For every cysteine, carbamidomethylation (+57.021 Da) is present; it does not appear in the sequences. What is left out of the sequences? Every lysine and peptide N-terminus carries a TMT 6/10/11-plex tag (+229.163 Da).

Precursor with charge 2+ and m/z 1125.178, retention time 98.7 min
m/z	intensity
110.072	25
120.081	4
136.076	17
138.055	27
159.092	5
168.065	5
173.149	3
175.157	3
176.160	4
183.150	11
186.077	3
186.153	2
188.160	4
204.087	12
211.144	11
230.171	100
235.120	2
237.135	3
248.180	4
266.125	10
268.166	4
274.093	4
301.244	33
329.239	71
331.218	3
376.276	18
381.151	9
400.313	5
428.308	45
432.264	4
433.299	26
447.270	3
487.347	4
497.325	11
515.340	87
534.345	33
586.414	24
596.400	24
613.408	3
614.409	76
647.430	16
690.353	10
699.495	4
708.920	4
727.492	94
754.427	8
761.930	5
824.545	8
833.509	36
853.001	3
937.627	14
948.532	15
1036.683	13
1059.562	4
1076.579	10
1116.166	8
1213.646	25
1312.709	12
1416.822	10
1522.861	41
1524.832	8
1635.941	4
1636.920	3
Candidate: VVSVLPIVHQDWLTGK
Conf.: very strong, 99%
PTMs: only the fixed ones
Theoretical neutral mass: 2248.3349 Da
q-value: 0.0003
Order not fixed by the main ion series: H9-Q10
Labelled peaks:
- H immonium, 110.072
- W immonium, 159.092
- int. LP-CO, 183.150
- int. LP, 211.144
- tag ion, 230.171
- int. VH, 237.135
- int. HQ, 266.125
- a1, 301.244
- b1, 329.239
- y1, 376.276
- int. HQD, 381.151
- a2, 400.313
- b2, 428.308
- y2, 433.299
- int. PIVH, 447.270
- a3, 487.347
- b3-H2O, 497.325
- b3, 515.340
- y3, 534.345
- a4, 586.414
- b4-H2O, 596.400
- b4, 614.409
- y4, 647.430
- int. PIVHQD, 690.353
- a5, 699.495
- b11++, 708.920
- b5, 727.492
- y11++, 761.930
- b6, 824.545
- y5, 833.509
- b7, 937.627
- y6, 948.532
- y7-NH3, 1059.562
- prec-H2O++, 1116.166
- y8, 1213.646
- y9, 1312.709
- y11, 1522.861
- y12, 1635.941

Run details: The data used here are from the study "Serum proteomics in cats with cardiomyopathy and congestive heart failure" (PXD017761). The sample under study is from Felis catus. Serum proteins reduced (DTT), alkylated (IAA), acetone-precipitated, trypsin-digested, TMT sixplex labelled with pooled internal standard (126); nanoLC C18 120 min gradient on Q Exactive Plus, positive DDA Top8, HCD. Digested with trypsin.